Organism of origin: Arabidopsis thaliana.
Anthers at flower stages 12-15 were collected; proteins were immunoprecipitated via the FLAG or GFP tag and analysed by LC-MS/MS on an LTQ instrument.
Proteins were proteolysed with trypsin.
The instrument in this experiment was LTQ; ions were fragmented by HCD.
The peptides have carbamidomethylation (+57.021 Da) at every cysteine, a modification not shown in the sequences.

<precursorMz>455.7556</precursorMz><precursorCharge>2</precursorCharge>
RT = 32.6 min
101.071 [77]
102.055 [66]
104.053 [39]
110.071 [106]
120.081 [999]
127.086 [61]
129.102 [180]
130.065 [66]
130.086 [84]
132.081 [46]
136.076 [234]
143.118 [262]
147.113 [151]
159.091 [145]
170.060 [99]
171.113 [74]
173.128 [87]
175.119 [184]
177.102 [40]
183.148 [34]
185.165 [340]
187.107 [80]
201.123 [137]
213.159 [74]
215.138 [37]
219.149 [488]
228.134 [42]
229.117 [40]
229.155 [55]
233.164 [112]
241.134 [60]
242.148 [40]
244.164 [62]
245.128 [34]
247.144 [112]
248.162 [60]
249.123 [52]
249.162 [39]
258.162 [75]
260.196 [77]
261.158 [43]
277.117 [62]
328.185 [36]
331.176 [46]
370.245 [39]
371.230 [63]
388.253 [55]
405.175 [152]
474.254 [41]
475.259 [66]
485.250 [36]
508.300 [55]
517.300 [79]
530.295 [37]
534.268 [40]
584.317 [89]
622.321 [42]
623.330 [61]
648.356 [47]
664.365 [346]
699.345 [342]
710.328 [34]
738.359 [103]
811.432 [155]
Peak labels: 147.11 y1 +K; 260.20 y2 +L; 388.25 y3 +Q; 517.30 y4 +E; 664.37 y5 +F; 811.43 y6 +F; 247.14 b2 +VF; 129.10 y1-H2O; 130.09 y1-NH3; 370.25 y3-H2O; 371.23 y3-NH3; 219.15 a2; 405.18 internal FEQ; 101.07 imm Q; 102.06 imm E; 120.08 imm F
First choice: VFFEQLK [firm]
Theoretical neutral mass: 909.4960 Da; Mass error: +0.7 ppm; Explained intensity: 44%; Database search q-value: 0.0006
Probably co-isolated: VIDVFYR (2+), giving 175.12 y1; 213.16 b2; 328.19 b3; 485.25 y3; 584.32 y4; 699.35 y5